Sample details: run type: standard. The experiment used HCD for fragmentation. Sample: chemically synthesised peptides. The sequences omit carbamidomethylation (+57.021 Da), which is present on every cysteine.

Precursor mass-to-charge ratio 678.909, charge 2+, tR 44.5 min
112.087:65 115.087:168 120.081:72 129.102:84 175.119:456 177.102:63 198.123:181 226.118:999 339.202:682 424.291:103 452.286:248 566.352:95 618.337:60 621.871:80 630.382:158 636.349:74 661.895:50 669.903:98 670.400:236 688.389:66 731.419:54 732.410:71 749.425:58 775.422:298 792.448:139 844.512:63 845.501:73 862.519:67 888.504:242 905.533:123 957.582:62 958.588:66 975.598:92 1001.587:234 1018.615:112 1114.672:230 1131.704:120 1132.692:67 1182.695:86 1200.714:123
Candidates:
1. PQLLISNFIRR, probability 99%
Modifications: none; Bond coverage: 6 of 10
Ions assigned: y1 = 175.119 | y6 = 792.448 | y7 = 905.533 | y8 = 1018.615 | y9 = 1131.704 | y9++ = 566.352 | y10++ = 630.382 | b2 = 226.118 | b3 = 339.202 | b4 = 452.286 | b10 = 1182.695 | y5-NH3 = 688.389 | y6-NH3 = 775.422 | y7-NH3 = 888.504 | y8-NH3 = 1001.587 | y9-NH3 = 1114.672 | y10-NH3++ = 621.871 | b7-NH3 = 749.425 | a2 = 198.123 | a4 = 424.291 | precursor-H2O++ = 669.903 | precursor-NH3++ = 670.400 | imm(R-NH3) = 112.087 | imm(F) = 120.081